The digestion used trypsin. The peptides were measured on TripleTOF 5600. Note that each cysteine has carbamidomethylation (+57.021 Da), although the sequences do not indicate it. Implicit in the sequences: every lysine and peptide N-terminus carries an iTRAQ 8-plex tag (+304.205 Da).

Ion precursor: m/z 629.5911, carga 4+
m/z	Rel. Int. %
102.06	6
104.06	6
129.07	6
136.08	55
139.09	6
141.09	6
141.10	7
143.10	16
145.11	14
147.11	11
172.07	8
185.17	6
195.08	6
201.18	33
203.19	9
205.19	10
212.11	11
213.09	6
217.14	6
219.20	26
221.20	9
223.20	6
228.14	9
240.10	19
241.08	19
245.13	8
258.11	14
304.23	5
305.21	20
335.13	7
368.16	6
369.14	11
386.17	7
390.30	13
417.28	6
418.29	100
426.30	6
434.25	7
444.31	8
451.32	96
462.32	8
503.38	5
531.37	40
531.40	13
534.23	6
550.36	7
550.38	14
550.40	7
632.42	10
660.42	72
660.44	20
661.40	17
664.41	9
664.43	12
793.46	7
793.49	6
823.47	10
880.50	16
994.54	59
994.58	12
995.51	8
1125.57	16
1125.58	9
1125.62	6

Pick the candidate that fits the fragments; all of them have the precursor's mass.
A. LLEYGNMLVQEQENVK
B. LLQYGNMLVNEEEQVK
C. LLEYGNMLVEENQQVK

Choice A, LLEYGNMLVQEQENVK. The b and y ions that match come to 10 for A, 4 for B and 8 for C.

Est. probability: 99%
Peak identities: 451.32: y1; 550.38: y2; 664.43: y3; 793.46: y4; 418.29: b1; 531.37: b2; 660.42: b3; 823.47: b4; 880.50: b5; 994.54: b6; 1125.58: b7; 390.30: a1; 503.38: a2; 632.42: a3; 335.13: internal YGN; 104.06: imm. M; 136.08: imm. Y